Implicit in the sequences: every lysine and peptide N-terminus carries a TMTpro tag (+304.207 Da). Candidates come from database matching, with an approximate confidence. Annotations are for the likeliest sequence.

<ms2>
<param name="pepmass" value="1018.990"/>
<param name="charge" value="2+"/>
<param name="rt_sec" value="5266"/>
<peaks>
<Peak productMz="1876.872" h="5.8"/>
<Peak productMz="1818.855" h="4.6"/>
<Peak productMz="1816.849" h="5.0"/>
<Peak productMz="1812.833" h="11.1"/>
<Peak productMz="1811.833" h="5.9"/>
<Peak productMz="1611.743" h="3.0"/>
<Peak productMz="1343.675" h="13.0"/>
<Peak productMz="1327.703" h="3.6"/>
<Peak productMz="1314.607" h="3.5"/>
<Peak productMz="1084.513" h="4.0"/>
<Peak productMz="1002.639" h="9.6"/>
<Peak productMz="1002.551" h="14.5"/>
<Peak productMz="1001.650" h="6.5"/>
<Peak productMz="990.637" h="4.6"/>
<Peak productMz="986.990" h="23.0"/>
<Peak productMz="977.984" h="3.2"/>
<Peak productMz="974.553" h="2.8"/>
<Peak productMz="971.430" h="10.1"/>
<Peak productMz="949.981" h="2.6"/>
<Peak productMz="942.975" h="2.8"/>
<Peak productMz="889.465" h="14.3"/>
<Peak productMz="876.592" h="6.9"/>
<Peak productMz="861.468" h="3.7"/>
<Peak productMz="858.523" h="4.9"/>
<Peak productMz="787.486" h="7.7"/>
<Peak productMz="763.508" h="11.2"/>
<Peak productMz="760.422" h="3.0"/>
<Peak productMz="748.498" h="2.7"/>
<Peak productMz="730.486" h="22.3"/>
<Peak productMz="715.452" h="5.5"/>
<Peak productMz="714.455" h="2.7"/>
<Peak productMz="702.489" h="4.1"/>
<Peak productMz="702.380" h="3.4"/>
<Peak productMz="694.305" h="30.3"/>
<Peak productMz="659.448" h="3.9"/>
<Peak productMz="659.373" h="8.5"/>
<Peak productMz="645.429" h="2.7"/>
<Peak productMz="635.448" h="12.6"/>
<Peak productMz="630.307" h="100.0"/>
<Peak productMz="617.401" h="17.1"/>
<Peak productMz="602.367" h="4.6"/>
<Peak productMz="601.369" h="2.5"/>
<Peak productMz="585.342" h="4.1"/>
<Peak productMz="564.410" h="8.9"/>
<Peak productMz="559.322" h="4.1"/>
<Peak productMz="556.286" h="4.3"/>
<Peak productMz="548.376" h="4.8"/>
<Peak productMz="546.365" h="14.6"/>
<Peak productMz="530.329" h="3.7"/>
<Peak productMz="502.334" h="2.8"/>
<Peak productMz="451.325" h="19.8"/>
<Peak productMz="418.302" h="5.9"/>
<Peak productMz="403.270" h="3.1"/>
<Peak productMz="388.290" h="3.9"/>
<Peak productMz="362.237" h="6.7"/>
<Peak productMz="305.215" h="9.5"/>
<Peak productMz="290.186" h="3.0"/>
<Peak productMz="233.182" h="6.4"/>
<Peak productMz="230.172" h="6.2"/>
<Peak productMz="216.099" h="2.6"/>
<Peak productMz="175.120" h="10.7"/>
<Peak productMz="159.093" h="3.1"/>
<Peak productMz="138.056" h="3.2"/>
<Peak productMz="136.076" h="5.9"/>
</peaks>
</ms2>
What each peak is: y1+ +R (175.120); y6+ (694.305); b1+ +G (362.237); b3+ +PA (530.329); b4+ +E (659.373); b5+ +T (760.422); b6+ +E (889.465); b7+ +L (1002.551); b10+ +PED (1343.675); y6-CH4SO+ (630.307); y9-CH4SO+ (971.430); y10-CH4SO+ (1084.513); y12-CH4SO+ (1314.607); y15-CH4SO+ (1611.743); a3+ (502.334); a6+ (861.468); a7+ (974.553); precursor-CH4SO++ (986.990); intact tag (305.215)
First choice: GPAETELPEDPSMM[Oxidation]GR
Confidence in the match: possible
Not ruled out: GPAETELPEDPSM[Oxidation]MGR (possible)
The doubt is over which residue is modified.
Organism: Mus musculus

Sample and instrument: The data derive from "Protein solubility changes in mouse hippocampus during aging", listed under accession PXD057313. Organism(s): Mus musculus. The study examines how protein solubility changes in the mouse hippocampus during aging, profiling soluble and insoluble protein fractions. Samples from different ages and fractions were labelled with 18-plex TMT, pooled, and fractionated by basic pH reverse phase chromatography, so each run holds all conditions. Conditions of this sample: run type: fraction series; material: hippocampus; fraction: 20. Peptides were produced with trypsin as the protease. The spectra come from Orbitrap Exploris 480, and fragmentation was by HCD.